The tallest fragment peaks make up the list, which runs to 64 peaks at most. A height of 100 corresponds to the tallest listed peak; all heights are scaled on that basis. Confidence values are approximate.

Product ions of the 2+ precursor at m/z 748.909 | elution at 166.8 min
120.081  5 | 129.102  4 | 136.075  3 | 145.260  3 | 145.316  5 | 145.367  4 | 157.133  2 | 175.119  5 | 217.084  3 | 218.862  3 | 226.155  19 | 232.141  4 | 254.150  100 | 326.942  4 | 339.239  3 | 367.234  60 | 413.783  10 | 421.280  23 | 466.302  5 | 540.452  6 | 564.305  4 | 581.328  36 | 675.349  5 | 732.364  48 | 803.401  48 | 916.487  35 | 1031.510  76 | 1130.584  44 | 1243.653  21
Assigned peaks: y1+ = 175.119, internal SE = 217.084, a2+ = 226.155, y2+ = 232.141, b2+ = 254.150, a3+ = 339.239, b3+ = 367.234, b4+ = 466.302, b5-NH3+ = 564.305, b5+ = 581.328, y7+ = 732.364, y8+ = 803.401, y9+ = 916.487, y10+ = 1031.510, y11+ = 1130.584, y12+ = 1243.653
ID: [Delta:H(2)C(2)]-LNLVDLAGSENIGR
Probability: 0.85
Competing matches: nothing close
Modifications: an acetaldehyde adduct on the N-terminus; Cleavages seen: 8 of 13; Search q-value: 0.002; Protein: Kinesin-like protein KIF11 (KIF11, P52732); Protein positions: 261-274; Protein's organism: Homo sapiens

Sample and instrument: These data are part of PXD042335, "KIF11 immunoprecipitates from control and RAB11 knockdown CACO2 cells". The sample was obtained from Homo sapiens. Sample details: strain: Caco2; material: cell lysate immunoprecipitate; genotype: RAB11 knockdown; treatment: anti-KIF11 immunoprecipitation. The protease used was trypsin. Measured on Q Exactive HF (HCD).